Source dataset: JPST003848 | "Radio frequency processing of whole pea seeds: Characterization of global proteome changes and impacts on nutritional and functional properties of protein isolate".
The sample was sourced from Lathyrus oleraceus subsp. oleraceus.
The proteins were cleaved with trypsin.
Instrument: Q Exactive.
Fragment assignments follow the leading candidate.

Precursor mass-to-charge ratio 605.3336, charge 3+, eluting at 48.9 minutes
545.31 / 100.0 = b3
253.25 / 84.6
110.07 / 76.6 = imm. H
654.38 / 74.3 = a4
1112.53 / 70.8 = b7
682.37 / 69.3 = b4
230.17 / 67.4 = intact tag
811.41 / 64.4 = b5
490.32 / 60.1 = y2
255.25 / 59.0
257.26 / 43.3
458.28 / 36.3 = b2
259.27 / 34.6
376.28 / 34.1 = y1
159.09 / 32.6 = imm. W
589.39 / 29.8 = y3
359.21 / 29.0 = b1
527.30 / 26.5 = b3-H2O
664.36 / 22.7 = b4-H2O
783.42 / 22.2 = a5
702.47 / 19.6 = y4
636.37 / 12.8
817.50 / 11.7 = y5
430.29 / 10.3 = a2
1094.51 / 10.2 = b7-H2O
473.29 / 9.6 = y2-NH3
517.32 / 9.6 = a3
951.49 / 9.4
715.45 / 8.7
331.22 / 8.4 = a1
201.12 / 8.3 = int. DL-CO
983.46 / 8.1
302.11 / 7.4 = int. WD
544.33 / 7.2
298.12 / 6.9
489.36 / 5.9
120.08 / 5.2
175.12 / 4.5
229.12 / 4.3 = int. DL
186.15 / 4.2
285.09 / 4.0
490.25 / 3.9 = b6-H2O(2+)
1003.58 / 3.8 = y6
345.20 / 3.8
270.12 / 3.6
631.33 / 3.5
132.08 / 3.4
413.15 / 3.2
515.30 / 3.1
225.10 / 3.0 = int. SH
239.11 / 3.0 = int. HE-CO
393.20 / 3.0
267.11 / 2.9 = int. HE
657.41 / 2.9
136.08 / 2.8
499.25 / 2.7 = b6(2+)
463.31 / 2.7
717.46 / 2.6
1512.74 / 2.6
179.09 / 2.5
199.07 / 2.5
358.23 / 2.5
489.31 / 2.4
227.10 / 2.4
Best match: (tmt)-EVSHEWDLVNK(tmt) [99%]
Modified residues: a TMT 6/10/11-plex tag on the N-terminus and a TMT 6/10/11-plex tag on K11; Calculated monoisotopic mass: 1812.9776 Da; Error: +0.8 ppm; Share of listed intensity explained: 73%; Bonds covered: 10 of 10; Source protein: Histidine kinase/HSP90-like ATPase domain-containing protein (KIW84_054678, A0A9D5AIS4); Species: Pisum sativum; Observed mass: 1812.979 Da